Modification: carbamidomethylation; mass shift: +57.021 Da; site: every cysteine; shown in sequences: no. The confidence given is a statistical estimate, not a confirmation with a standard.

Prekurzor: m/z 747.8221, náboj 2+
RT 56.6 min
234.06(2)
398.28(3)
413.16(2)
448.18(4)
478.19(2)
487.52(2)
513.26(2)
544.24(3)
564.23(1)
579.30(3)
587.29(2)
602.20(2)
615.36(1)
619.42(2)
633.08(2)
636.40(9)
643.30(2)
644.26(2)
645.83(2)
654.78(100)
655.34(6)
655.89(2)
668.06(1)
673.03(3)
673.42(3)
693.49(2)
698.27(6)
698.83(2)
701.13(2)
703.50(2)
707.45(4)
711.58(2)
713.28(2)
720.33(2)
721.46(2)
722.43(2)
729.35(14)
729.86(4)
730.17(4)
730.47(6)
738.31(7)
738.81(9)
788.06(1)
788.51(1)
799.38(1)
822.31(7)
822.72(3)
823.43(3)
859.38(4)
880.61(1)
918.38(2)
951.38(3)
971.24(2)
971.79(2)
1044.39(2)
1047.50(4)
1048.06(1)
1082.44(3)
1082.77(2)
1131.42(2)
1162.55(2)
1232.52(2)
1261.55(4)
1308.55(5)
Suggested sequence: VSPEMEDAGMDVSK
Probability correct: 0.99
Elemental formula: C60H99N15O25S2 | Theoretical neutral mass: 1493.6378 Da | Error: -5.4 ppm | Matched intensity: 62% | Cleavages seen: 11 of 13 | Residues whose order the peaks leave open: P3-E4, S13-K14
Fragment matches: 448.18 (y4) | 544.24 (b5) | 579.30 (y5) | 619.42 (y6-NH3) | 636.40 (y6) | 654.78 (y12 2+) | 655.34 (b6-H2O) | 673.42 (b6) | 698.27 (y13 2+) | 707.45 (y7) | 738.81 (precursor-H2O 2+) | 822.31 (y8) | 859.38 (b8) | 951.38 (y9) | 1047.50 (b10) | 1082.44 (y10) | 1162.55 (b11) | 1261.55 (b12) | 1308.55 (y12)

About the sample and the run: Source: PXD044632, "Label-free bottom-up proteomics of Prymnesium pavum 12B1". The origin of the sample is Prymnesium parvum. Experimental condition: strain: 12B1; material: lyophilized cell pellet; extract: tryptic peptides (urea/SDS lysate). Digestion enzyme: trypsin. Peptides were fragmented with CID and the spectra were recorded on Orbitrap Fusion. The fragment scans are low resolution (about ±0.5 m/z).